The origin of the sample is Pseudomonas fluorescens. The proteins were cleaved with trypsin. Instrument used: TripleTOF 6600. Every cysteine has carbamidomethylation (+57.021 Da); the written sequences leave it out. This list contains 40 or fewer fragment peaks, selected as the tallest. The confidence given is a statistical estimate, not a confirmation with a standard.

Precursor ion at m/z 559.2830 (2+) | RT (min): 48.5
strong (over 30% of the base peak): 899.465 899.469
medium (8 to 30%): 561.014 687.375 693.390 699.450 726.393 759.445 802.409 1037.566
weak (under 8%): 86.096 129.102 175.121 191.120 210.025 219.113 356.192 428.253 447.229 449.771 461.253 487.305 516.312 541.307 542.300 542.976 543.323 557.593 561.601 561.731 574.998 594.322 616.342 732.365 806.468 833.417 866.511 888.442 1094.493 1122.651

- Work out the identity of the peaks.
  * 899.465 = y8
* 802.409 = y7
* 687.375 = y6
* 191.120 = a2
* 175.121 = y1
* 616.342 = y5
* 86.096 = imm. L/I
* 487.305 = y4
* 219.113 = b2

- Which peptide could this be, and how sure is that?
  FAPDAEQAIR
Estimated probability: 99%

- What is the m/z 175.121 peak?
  What appears at m/z 175.121 is y1, namely the last residue (R), charge 1+.

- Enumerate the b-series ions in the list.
  b2.